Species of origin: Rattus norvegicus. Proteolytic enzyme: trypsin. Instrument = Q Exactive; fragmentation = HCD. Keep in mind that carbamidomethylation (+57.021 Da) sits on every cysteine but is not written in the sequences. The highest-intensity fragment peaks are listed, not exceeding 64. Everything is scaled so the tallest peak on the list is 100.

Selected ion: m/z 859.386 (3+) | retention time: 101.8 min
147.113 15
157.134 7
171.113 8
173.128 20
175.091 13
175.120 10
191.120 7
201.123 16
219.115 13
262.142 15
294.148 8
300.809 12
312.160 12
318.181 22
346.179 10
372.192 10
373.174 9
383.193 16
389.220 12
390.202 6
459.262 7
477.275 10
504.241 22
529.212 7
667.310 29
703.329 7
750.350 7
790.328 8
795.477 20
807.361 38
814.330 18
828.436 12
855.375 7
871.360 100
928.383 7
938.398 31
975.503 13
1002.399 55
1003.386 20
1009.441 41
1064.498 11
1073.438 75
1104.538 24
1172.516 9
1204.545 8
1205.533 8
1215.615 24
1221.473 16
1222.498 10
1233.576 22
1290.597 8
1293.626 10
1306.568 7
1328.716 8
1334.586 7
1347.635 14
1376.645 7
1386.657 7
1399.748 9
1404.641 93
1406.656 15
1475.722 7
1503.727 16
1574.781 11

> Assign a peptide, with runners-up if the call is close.
VTYLVHDFEEGGGVAMGM[+15.9949]YNQDK (prob. 0.95)

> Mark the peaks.
y1 = 147.113, y2 = 262.142, y3 = 390.202, y4 = 504.241, y5 = 667.310, y6 = 814.330, y7 = 871.360, y8 = 1002.399, y9 = 1073.438, y10 = 1172.516, b2 = 201.123, b4 = 477.275, b7 = 828.436, b8 = 975.503, b9 = 1104.538, b10 = 1233.576, b11 = 1290.597, b12 = 1347.635, b13 = 1404.641, b14 = 1503.727, y3-H2O = 372.192, y3-NH3 = 373.174, y7-CH4SO = 807.361, y9-CH4SO = 1009.441, b3-H2O = 346.179, b4-H2O = 459.262, b13-H2O = 1386.657, a2 = 173.128, a13 = 1376.645, a14 = 1475.722, int(VA) = 171.113

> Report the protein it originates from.
Isocitrate dehydrogenase [NADP] cytoplasmic (Idh1, P41562), residues 165 to 187; the same sequence is also encoded elsewhere (other genes: 1).

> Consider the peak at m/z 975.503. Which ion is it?
Peak m/z 975.503 -> b8: the first 8 residues (VTYLVHDF), charge 1+.

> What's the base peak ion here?
m/z 871.360 is y7: the last 7 residues (GMYNQDK), charge 1+.